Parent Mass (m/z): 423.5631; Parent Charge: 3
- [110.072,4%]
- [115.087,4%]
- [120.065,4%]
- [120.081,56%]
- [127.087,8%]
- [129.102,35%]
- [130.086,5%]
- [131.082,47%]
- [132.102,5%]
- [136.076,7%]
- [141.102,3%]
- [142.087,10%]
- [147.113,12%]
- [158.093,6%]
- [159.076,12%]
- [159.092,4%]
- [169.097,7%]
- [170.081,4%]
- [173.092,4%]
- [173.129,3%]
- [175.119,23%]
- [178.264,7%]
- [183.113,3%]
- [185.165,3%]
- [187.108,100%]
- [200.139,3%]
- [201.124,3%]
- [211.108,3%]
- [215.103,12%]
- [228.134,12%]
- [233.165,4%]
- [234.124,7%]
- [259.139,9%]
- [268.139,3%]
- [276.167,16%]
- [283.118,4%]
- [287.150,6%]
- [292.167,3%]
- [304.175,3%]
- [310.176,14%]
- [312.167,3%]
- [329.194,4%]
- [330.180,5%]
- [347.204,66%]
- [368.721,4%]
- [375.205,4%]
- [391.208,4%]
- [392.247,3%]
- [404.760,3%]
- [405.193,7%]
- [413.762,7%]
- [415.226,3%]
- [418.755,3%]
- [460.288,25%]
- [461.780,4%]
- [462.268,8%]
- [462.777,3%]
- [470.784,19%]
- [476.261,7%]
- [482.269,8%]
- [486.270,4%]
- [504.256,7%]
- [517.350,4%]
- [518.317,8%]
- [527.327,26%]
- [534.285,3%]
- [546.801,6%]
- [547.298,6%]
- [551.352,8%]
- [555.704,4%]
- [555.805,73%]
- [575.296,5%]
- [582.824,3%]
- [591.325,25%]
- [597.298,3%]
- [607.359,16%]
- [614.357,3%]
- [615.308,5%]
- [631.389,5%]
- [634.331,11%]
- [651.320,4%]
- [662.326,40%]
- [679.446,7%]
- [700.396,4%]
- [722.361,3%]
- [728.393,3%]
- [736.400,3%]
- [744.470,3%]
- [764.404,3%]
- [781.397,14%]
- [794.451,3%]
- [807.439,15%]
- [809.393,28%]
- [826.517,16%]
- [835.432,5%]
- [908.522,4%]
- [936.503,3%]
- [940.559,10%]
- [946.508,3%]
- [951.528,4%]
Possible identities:
1. SAFRAEFIATR, probability 99%
Modified residues: none; Theoretical neutral mass: 1267.6673 Da; Precursor mass error: +0.1 ppm; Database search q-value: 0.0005; Protein: VPS35 endosomal protein-sorting factor-like (VPS35L, Q7Z3J2); Residues: 433-443; Taxon: Homo sapiens; Measured neutral mass: 1267.667 Da
Labelled peaks: [(175.119, "y1"), (276.167, "y2"), (347.204, "y3"), (460.288, "y4"), (607.359, "y5"), (736.400, "y6"), (807.439, "y7"), (482.269, "y8 2+"), (555.805, "y9 2+"), (591.325, "y10 2+"), (159.076, "b2"), (662.326, "b6"), (809.393, "b7"), (158.093, "y1-NH3"), (259.139, "y2-NH3"), (329.194, "y3-H2O"), (330.180, "y3-NH3"), (946.508, "y8-NH3"), (546.801, "y9-H2O 2+"), (547.298, "y9-NH3 2+"), (131.082, "a2"), (634.331, "a6"), (781.397, "a7"), (173.092, "int(AT)"), (304.175, "int(FR)"), (504.256, "int(FRAE)"), (120.081, "imm(F)")]
Looks chimeric with: DVINFKKIYK (3+, m/z 423.25): y1 147.113, b2 215.103, y2 310.176, y4 551.352, y5 679.446, y6 826.517, y7 940.559

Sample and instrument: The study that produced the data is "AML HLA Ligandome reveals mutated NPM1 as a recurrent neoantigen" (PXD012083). Sample species: Homo sapiens. Experimental condition: clinical group: acute myeloid leukemia; extract: HLA-bound peptides (immunoprecipitation). The analysis was done without digesting the sample with a protease. How were the ions fragmented? By HCD.